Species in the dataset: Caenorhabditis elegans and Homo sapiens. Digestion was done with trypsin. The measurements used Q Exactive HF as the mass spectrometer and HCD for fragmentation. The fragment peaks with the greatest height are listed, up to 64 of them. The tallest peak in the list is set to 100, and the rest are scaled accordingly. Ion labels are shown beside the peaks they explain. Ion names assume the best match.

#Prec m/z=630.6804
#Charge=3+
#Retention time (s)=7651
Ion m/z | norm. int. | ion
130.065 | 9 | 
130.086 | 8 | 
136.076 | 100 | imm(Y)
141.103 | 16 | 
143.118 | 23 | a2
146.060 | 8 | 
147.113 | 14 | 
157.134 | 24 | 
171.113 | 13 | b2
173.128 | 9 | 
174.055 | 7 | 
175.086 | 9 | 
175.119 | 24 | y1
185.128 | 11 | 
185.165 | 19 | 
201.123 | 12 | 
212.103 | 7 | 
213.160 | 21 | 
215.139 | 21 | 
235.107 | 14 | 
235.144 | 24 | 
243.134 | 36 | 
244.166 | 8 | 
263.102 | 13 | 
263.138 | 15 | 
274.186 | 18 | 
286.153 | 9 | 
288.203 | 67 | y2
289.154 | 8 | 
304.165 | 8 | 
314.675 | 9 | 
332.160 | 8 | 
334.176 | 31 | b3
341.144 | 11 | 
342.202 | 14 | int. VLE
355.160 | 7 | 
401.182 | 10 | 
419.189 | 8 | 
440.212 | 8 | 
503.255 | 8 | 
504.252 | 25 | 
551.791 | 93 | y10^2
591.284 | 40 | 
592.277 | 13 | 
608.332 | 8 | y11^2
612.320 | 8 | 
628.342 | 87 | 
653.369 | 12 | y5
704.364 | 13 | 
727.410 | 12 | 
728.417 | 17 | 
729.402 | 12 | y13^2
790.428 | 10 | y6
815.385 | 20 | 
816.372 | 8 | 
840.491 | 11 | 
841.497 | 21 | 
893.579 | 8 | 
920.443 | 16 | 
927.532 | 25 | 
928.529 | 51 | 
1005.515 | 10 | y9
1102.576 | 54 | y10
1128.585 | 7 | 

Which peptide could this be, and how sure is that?
1) GIYVLEIPGSAHHLDLR | 99%

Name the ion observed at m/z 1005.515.
It is y9 at m/z 1005.515: the last 9 residues (GSAHHLDLR), charge 1+.